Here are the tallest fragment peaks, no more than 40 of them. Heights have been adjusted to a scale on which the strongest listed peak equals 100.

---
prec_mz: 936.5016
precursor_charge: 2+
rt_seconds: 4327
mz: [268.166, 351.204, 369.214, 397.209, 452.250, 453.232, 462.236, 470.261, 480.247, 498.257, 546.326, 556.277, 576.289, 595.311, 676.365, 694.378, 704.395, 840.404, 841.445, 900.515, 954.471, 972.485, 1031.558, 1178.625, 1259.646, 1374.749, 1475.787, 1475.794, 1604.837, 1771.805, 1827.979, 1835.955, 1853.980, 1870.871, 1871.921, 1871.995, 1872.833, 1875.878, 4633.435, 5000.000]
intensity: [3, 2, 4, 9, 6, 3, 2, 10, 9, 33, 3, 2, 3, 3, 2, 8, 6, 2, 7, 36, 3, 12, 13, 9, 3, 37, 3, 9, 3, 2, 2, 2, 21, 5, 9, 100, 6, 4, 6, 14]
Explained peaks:
- y5, 546.33
- y7 +GT, 704.40
- y9 +PV, 900.52
- y10 +M, 1031.56
- y11 +F, 1178.63
- y13 +PV, 1374.75
- y14 +T, 1475.79
- y15 +E, 1604.84
- b3 +GPI, 268.17
- b4 +E, 397.21
- b5 +T, 498.26
- b6 +P, 595.31
- b7 +V, 694.38
- b8 +F, 841.45
- b9 +M, 972.49
- b5-H2O, 480.25
- b7-H2O, 676.37
- b9-H2O, 954.47
- a4, 369.21
- a5, 470.26
- parent, 1872.00
Peptide: GPIETPVFMPVGTQGTLK
Est. probability: 99%
Could also be: none
Mods: none; Formula: C85H138N20O25S; Monoisotopic mass: 1870.9863 Da; Precursor error: +1.3 ppm; Share of listed intensity explained: 77%; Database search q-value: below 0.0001; Measured neutral mass: 1870.989 Da

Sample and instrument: The analysed material came from Adineta vaga. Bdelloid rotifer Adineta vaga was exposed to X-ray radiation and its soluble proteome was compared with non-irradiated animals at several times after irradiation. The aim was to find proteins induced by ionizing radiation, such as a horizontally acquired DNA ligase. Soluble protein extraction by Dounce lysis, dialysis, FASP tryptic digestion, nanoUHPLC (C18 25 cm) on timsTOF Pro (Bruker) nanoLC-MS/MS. Recorded for this sample: material: whole animal soluble protein extract. Proteins were cut into peptides with trypsin. The mass spectrometer used for acquisition was timsTOF Pro.